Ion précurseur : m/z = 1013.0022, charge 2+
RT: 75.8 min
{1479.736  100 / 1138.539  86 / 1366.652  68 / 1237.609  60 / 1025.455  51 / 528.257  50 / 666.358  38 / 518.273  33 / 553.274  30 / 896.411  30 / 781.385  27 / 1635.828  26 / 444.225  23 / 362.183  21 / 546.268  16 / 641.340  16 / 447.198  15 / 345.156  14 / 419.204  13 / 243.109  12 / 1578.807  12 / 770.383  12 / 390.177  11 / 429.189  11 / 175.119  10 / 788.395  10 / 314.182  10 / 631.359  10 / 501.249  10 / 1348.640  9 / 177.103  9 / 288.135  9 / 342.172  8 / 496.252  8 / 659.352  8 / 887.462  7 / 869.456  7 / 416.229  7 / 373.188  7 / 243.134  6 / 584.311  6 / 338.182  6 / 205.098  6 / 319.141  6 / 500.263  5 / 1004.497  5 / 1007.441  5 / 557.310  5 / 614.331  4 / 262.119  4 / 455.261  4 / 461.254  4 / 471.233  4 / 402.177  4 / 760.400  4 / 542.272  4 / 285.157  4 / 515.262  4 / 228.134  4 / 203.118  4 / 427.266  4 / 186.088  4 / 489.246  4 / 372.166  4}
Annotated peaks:
mz,ion
175.119,y1 +R
338.182,y2 +Y
496.252,y4 +GT
553.274,y5 +G
666.358,y6 +I
781.385,y7 +D
896.411,y8 +D
1025.455,y9 +E
1138.539,y10 +L
1237.609,y11 +V
1366.652,y12 +E
1479.736,y13 +L
1578.807,y14 +V
1635.828,y15 +G
205.098,b2 +GF
262.119,b3 +G
319.141,b4 +G
390.177,b5 +A
447.198,b6 +G
546.268,b7 +V
659.352,b8 +L
788.395,b9 +E
887.462,b10 +V
1007.441,y9-18
1348.640,y12-18
372.166,b5-18
429.189,b6-18
528.257,b7-18
641.340,b8-18
770.383,b9-18
869.456,b10-18
177.103,a2
362.183,a5
419.204,a6
518.273,a7
631.359,a8
760.400,a9
1004.497,precursor-17^2
186.088,internal GGA
228.134,internal AGV
243.109,internal GGAG
243.134,internal LE
285.157,internal GAGV
Proposed peptide: GFGGAGVLEVLEDDIGGTYR, secure, 99%
Molecular formula: C89H137N23O31; Calculated mass: 2023.9851 Da; Precursor mass error: +2.4 ppm; Share of listed intensity explained: 86%; Source protein: Type II toxin-antitoxin system RelE/ParE family toxin (GPY51_24505, A0A6L9JUM5); Observed mass: 2023.990 Da; Order not shown by the fragments: G1-F2, G17-T18

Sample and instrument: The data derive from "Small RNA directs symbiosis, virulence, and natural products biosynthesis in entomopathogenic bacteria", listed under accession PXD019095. Species of origin: Photorhabdus laumondii. Cell pellets lysed in deoxycholate buffer, reduced with TCEP, alkylated with chloroacetamide, trypsin digested, desalted on C18 spin columns; nanoLC C18 30 min gradient on Q Exactive Plus, label-free quantification. The protease used was trypsin.